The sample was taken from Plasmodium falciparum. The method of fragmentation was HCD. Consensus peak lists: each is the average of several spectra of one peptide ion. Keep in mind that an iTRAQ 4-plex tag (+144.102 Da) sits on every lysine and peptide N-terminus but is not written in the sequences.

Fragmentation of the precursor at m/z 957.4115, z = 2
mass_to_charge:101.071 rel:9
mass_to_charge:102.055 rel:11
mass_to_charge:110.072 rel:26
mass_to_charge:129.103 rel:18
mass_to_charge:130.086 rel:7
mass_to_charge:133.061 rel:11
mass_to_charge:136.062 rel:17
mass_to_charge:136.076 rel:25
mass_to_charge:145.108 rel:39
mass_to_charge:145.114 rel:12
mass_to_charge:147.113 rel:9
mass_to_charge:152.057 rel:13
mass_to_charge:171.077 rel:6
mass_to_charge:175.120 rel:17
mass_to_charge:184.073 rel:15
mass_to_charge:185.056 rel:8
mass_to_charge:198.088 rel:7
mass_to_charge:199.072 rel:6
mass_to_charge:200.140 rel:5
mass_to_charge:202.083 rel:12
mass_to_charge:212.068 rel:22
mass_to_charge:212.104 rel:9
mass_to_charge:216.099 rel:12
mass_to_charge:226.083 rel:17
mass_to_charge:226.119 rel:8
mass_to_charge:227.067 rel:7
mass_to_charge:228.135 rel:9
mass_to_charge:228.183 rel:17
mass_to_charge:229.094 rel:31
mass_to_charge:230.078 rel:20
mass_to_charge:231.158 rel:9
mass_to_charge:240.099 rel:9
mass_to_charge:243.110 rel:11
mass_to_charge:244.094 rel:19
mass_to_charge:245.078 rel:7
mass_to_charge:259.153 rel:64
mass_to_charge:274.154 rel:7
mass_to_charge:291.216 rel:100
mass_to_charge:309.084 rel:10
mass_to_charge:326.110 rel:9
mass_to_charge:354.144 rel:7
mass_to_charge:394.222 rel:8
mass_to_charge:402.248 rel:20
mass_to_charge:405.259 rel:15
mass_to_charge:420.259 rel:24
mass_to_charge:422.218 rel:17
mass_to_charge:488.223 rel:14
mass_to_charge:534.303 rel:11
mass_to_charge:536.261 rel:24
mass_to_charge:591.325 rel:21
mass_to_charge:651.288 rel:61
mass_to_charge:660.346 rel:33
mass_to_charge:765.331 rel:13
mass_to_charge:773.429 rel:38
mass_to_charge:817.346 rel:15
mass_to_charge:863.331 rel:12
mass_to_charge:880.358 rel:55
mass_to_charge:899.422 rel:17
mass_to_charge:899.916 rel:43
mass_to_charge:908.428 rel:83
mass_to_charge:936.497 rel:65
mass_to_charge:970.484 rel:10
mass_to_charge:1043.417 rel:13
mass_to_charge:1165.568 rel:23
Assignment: NYNDNDYIS(ph)GNEK
Estimated probability: 0.99
Molecular formula: C72[13C]6H117N20[15N]2O32P
Monoisotopic mass: 1912.8084 Da
Intensity explained: 65%
Order not fixed by the main ion series: I8-S9
Labelled peaks: 102.06 [immonium E], 136.08 [immonium Y], 145.11 [cleaved tag], 202.08 [internal ND-CO], 216.10 [internal NE-CO], 226.08 [internal NE-H2O], 230.08 [internal ND], 231.16 [a_1], 244.09 [internal NE], 259.15 [b_1], 291.22 [y_1], 394.22 [a_2], 402.25 [y_2-H2O], 420.26 [y_2], 422.22 [b_2], 534.30 [y_3], 536.26 [b_3], 591.33 [y_4], 651.29 [b_4], 660.35 [y_5-H3PO4], 765.33 [b_5], 773.43 [y_6-H3PO4], 863.33 [b_6-NH3], 880.36 [b_6], 908.43 [p-H3PO4++], 936.50 [y_7-H3PO4], 1043.42 [b_7], 1165.57 [y_9-H3PO4]